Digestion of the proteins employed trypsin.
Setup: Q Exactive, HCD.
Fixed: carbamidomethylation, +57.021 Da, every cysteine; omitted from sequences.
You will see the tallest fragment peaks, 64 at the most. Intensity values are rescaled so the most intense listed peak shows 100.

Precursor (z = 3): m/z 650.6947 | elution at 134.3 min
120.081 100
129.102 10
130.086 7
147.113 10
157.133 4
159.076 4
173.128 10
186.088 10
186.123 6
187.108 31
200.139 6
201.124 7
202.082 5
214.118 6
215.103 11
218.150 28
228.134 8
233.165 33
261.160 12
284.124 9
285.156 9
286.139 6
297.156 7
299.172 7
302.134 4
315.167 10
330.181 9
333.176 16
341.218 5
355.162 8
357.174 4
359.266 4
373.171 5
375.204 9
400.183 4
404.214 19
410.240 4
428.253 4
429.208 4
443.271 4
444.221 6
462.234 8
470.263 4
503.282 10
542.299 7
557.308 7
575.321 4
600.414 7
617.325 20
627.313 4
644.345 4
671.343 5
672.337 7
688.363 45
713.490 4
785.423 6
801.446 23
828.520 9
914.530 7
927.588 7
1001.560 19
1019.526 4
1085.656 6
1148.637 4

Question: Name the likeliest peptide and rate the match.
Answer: FINSLNLFSLLANVADAK
Conf.: 99%

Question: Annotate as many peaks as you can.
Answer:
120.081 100 F immonium
129.102 10 y(1)-H2O
130.086 7 y(1)-NH3
147.113 10 y(1)
157.133 4 ?
159.076 4 ?
173.128 10 ?
186.088 10 AN internal
186.123 6 NV-CO internal
187.108 31 ?
200.139 6 y(2)-H2O
201.124 7 y(2)-NH3
202.082 5 NS internal
214.118 6 NV internal
215.103 11 ?
218.150 28 y(2)
228.134 8 IN internal
233.165 33 a(2)
261.160 12 b(2)
284.124 9 ?
285.156 9 ANV internal
286.139 6 VAD internal
297.156 7 ?
299.172 7 LAN internal
302.134 4 ?
315.167 10 y(3)-H2O
330.181 9 ?
333.176 16 y(3)
341.218 5 LNL internal
355.162 8 ?
357.174 4 VADA internal
359.266 4 ?
373.171 5 ?
375.204 9 b(3)
400.183 4 NVAD internal
404.214 19 y(4)
410.240 4 ?
428.253 4 INSL internal
429.208 4 NSLN internal
443.271 4 ?
444.221 6 b(4)-H2O
462.234 8 b(4)
470.263 4 ?
503.282 10 y(5)
542.299 7 ?
557.308 7 b(5)-H2O
575.321 4 b(5)
600.414 7 ?
617.325 20 y(6)
627.313 4 ?
644.345 4 ?
671.343 5 ?
672.337 7 b(6)-NH3
688.363 45 y(7)
713.490 4 ?
785.423 6 b(7)-NH3
801.446 23 y(8)
828.520 9 ?
914.530 7 y(9)
927.588 7 ?
1001.560 19 y(10)
1019.526 4 b(9)-NH3
1085.656 6 ?
1148.637 4 y(11)
Likely interfering peptide: DVSAVDLGAIVIK (2+, m/z 650.38): 215.103 (b(2)), 302.134 (b(3)), 359.266 (y(3)), 373.171 (b(4)), 713.490 (y(7)), 828.520 (y(8)), 927.588 (y(9)), 1085.656 (y(11))